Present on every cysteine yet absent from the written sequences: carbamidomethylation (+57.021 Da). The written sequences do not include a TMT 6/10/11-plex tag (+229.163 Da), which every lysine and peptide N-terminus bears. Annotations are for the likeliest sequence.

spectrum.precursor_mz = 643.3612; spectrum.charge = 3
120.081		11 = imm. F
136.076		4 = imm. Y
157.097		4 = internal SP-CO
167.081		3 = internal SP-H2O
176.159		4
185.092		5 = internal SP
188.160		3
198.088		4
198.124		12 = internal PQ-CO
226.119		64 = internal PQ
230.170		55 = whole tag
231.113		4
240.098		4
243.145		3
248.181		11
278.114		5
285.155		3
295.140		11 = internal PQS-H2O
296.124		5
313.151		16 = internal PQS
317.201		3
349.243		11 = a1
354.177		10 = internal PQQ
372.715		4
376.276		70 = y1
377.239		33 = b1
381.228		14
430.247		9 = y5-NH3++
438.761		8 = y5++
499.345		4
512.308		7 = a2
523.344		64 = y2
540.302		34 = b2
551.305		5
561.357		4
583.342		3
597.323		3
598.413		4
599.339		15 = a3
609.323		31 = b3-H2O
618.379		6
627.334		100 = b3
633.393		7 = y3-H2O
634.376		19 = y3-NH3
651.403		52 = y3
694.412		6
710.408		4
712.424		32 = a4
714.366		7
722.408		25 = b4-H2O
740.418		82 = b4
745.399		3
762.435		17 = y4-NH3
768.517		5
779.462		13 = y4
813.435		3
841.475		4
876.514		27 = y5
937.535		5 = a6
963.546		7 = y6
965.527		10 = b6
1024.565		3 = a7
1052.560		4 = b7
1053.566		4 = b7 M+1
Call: FYSLPQSPQQFK
Confidence: very high, 99%
Modifications: only the fixed ones
Chemical formula: C86[13C]8H140N18[15N]2O23
Calculated monoisotopic mass: 1927.0609 Da
Intensity explained: 87%
Bonds covered: 10 of 11
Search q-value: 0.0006
Protein match: Aspartate--tRNA ligase, mitochondrial (DARS2, Q6PI48)
Protein's organism: Homo sapiens
Measured neutral mass: 1927.062 Da

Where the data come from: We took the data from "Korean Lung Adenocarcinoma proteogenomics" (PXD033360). The sample comes from Homo sapiens. Recorded for this sample: material: lung tissue; clinical group: never-smoker lung adenocarcinoma without EGFR or ALK alteration; extract: tryptic peptides, high-pH reversed-phase fraction, global proteome; fraction: 23. Digestion was done with trypsin. Instrument and fragmentation method: Q Exactive, HCD.